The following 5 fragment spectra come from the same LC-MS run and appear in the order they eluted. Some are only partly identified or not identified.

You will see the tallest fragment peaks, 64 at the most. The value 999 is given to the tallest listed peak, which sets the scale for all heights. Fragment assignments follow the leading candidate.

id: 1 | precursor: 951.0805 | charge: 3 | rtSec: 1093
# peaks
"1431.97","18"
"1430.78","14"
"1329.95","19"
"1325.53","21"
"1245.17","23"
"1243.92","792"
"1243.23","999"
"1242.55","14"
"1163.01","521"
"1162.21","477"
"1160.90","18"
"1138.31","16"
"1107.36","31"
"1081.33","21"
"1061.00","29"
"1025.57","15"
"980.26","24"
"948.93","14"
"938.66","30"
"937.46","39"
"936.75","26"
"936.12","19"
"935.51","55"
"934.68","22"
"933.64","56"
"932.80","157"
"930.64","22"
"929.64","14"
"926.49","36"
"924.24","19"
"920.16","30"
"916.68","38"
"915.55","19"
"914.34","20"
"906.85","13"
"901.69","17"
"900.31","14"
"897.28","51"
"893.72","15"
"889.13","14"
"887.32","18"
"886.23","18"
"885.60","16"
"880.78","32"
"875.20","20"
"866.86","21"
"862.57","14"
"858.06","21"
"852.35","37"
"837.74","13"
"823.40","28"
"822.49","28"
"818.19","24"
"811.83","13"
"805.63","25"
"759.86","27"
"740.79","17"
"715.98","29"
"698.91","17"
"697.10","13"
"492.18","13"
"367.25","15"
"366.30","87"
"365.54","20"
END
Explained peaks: none made
Top candidate: no confident match

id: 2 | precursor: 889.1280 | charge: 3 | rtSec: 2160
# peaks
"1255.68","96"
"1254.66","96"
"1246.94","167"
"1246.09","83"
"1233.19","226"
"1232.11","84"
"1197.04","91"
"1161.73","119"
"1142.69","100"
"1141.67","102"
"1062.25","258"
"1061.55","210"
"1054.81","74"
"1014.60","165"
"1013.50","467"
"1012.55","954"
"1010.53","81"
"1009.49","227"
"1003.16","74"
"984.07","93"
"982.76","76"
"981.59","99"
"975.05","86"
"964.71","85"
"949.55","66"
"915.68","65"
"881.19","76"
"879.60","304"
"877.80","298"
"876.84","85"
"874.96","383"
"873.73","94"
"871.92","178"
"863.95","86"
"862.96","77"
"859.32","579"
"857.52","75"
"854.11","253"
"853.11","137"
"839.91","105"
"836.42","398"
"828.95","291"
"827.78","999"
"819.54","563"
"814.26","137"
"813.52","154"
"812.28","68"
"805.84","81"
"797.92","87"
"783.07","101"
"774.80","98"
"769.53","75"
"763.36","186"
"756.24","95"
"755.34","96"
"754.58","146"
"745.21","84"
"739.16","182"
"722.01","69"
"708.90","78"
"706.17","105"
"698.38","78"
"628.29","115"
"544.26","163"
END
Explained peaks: y5+ 544.26, y10+ 915.68, y11+ 1012.55, y12+ 1141.67, y13+ 1254.66, y13++ 628.29, y17++ 876.84, b14++ 827.78, b20++ 1061.55, b24++ 1246.09, b9-NH3+ 1009.49, b9-NH3+ 13C 1010.53, y11+ 13C 1013.50
Top candidate: MTSPSRRPIPC[+57.0215]KLEPGGGAEAQAVR, probability 90%
Monoisotopic mass: 2664.3588 Da | Share of listed intensity explained: 32% | Cleavages seen: 7 of 24 | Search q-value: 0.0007 | Protein's organism: Mus musculus | Order not shown by the fragments: M1-P8, I9-K12, G16-E20, A21-V24

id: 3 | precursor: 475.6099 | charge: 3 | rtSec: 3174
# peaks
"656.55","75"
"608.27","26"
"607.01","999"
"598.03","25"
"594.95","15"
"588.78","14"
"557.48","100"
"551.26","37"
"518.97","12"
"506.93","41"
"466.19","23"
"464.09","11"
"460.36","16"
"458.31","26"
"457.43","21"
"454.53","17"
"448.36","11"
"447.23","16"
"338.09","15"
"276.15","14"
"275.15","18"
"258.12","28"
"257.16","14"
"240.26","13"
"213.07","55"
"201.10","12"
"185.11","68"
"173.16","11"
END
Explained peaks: y3+ 457.43, y9++ 506.93, y10++ 557.48, y11++ 607.01, y12++ 656.55, b2+ 213.07, y11-H2O++ 598.03, a2+ 185.11
Top candidate: LVVTGLKEGAFYK, probability 90%
Monoisotopic mass: 1423.8075 Da | Share of listed intensity explained: 80% | Cleavages seen: 5 of 12 | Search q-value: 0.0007 | Protein's organism: Mus musculus | Order not shown by the fragments: G5-A10, F11-K13

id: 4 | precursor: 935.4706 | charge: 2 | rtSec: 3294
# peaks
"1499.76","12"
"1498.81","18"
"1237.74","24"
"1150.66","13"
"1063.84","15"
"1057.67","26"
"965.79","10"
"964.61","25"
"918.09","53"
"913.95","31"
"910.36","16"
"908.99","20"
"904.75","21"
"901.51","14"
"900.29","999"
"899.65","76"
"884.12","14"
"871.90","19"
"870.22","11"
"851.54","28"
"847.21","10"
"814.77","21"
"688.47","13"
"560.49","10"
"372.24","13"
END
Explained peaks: y6+ 688.47, y7+ 851.54, y8+ 964.61, y11+ 1237.74, y14++ 814.77, b3+ 372.24, y8+ 13C 965.79
Top candidate: NQENFSSVLYKENLGK, probability 90%
Monoisotopic mass: 1868.9268 Da | Share of listed intensity explained: 9% | Cleavages seen: 6 of 15 | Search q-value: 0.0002 | Protein's organism: Mus musculus | Order not shown by the fragments: N1-Q2, N4-F5, S6-V8, K11-K16

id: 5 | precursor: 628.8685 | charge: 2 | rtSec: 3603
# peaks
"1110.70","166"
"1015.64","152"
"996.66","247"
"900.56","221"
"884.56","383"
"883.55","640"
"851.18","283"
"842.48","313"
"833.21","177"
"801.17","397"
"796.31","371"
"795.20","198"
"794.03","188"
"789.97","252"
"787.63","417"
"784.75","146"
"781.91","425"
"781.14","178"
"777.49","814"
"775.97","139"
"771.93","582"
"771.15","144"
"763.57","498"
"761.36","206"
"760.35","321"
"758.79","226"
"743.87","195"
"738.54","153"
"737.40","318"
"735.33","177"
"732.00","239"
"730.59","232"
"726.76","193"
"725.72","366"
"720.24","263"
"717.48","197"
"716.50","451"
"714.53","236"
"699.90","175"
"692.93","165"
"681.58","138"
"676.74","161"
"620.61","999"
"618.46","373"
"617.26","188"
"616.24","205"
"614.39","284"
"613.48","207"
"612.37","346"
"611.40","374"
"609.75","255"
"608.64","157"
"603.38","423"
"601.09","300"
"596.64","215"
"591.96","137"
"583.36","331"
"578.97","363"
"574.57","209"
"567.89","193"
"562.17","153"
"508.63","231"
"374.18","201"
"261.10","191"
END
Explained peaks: y5+ 583.36, b11+ 1110.70, y9-NH3+ 996.66, y8+ or b9+ 900.56
Top candidate: GGELSMVILLPK, probability 50%

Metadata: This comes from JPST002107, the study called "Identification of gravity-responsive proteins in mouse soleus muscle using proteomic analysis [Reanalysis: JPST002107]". Source species: Mus musculus. Proteomic study of mouse soleus muscle under altered gravity (spaceflight, hypergravity and hindlimb unloading) to find gravity-responsive proteins linked to muscle and bone loss. Muscles from male C57BL/6J mice were analysed against matched controls, and soluble and insoluble protein fractions appear to have been measured separately. Enzyme used for proteolysis: trypsin. Instrument used: LTQ Orbitrap Elite. Fragmentation used: CID. Fragment masses are of low resolution, good to about 0.5 m/z.